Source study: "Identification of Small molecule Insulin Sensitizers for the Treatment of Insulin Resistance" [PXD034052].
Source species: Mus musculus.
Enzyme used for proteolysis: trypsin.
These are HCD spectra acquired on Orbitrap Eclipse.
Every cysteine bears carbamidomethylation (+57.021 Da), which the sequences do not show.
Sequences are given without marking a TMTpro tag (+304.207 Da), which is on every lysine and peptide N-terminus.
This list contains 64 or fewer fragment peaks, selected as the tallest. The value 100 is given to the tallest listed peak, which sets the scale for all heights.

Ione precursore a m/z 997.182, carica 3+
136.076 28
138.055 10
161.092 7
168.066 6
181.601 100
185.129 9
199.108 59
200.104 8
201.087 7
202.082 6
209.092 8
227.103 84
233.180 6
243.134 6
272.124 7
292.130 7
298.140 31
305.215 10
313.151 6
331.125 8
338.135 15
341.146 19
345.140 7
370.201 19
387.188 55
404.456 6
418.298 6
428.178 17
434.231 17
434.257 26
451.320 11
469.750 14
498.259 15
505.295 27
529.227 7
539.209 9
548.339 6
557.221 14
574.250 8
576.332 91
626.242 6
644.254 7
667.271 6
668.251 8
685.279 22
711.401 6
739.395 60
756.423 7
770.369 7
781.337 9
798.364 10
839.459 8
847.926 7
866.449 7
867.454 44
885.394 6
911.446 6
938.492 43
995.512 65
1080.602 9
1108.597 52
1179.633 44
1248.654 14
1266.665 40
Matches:
1. EAAYQAGLASPENSEQLIIALEPEAA [strong, 90%]
Theoretical neutral mass: 2988.5253 Da
Share of listed intensity explained: 74%
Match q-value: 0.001
Species: Mus musculus
Observed mass: 2988.524 Da
Peptide ends: one end was not made by the enzyme
Fragment ions: 576.33 -> b3; 227.10 -> internal-PE; 995.51 -> b7; 739.40 -> b4; 199.11 -> internal-PE-CO; 387.19 -> y4; 1108.60 -> b8; 867.45 -> b5; 1179.63 -> b9; 938.49 -> b6; 1266.67 -> b10; 298.14 -> internal-PEA; 136.08 -> imm. Y; 505.30 -> b2; 434.26 -> b1; 685.28 -> internal-PENSEQ; 341.15 -> internal-PEN; 428.18 -> internal-SPEN; 557.22 -> internal-PENSE; 1248.65 -> b10-H2O; 305.22 -> cleaved tag; 1080.60 -> a8; 185.13 -> internal-LA; 839.46 -> a5; 331.13 -> internal-ENS; 200.10 -> internal-QA; 209.09 -> internal-PE-H2O; 292.13 -> internal-YQ; 272.12 -> y3-H2O; 345.14 -> internal-SEQ; 201.09 -> internal-EA; 161.09 -> y2; 202.08 -> internal-NS; 711.40 -> a4; 548.34 -> a3; 243.13 -> internal-LE